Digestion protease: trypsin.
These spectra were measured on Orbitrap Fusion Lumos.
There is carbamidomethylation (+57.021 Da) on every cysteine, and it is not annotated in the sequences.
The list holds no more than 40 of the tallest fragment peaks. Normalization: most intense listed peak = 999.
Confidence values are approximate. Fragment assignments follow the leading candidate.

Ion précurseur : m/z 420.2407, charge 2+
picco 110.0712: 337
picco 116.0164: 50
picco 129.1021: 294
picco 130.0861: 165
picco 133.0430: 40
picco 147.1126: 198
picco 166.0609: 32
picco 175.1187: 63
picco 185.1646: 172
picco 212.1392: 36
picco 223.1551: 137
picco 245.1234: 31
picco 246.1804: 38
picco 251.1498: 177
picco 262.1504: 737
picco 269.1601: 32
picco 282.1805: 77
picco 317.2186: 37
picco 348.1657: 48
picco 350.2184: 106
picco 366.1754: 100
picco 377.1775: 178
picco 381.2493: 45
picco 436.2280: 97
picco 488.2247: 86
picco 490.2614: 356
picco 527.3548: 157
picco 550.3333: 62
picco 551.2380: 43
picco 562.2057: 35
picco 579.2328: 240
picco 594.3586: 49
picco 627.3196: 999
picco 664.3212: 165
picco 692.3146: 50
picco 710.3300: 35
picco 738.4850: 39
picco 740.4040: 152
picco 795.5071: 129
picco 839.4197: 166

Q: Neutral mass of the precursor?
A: 838.467 Da [(m/z − 1.00728) × 2].

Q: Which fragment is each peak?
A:
175.1187: y1 +R
262.1504: y2 +S
377.1775: y3 +D
490.2614: y4 +I
627.3196: y5 +H
740.4040: y6 +L
350.2184: b3 +VLH
245.1234: y2-NH3
185.1646: a2
223.1551: int. LH-CO
251.1498: int. LH
366.1754: int. HID
110.0712: Imm-H

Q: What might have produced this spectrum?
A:
1) VLHIDSR: highly likely
2) VLHLDSR: less likely
Mass alone cannot separate the I and L versions.

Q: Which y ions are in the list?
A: y1, y2, y3, y4, y5 and y6.